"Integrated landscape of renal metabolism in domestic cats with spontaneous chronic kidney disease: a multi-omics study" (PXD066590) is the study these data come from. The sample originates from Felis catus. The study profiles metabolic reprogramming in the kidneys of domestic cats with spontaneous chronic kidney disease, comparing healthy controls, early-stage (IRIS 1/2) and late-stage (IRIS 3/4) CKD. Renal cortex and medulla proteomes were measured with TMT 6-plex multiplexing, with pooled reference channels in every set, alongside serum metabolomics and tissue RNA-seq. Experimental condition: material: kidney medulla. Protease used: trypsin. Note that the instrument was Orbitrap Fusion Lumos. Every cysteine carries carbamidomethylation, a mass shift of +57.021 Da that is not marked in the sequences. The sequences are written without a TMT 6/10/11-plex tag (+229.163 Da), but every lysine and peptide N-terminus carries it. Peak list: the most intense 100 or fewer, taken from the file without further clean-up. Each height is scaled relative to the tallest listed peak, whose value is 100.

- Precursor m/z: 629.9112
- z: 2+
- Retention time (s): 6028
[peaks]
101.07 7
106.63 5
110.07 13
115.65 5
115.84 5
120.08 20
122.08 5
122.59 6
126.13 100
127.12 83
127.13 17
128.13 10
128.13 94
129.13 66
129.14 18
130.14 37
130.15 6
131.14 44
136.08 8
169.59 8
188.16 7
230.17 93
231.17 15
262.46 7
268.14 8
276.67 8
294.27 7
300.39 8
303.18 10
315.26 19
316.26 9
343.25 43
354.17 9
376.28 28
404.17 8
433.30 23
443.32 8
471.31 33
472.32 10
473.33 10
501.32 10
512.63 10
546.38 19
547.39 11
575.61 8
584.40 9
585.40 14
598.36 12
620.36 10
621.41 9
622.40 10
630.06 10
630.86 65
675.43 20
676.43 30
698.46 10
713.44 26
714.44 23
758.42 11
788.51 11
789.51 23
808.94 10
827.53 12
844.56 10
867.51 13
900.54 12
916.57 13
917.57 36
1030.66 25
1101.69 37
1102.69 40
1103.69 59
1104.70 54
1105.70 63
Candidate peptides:
1. LQIELGK (prob. 99%)
Mods: only the fixed ones; Formula: C52[13C]8H105N11[15N]2O15; Precursor error: +1.3 ppm
Fragment matches: 376.28 is y1, 433.30 is y2, 546.38 is y3, 675.43 is y4, 788.51 is y5, 916.57 is y6, 343.25 is b1, 471.31 is b2, 584.40 is b3, 713.44 is b4, 315.26 is a1, 443.32 is a2, 101.07 is imm. Q, 230.17 is cleaved tag, 126.13 is reporter ion, 127.12 is reporter ion, 127.13 is reporter ion, 128.13 is reporter ion, 128.13 is reporter ion, 129.13 is reporter ion, 129.14 is reporter ion, 130.14 is reporter ion, 130.15 is reporter ion, 131.14 is reporter ion, 231.17 is cleaved tag isotope, 316.26 is a1 isotope, 472.32 is b2 isotope, 547.39 is y3 isotope, 714.44 is b4 isotope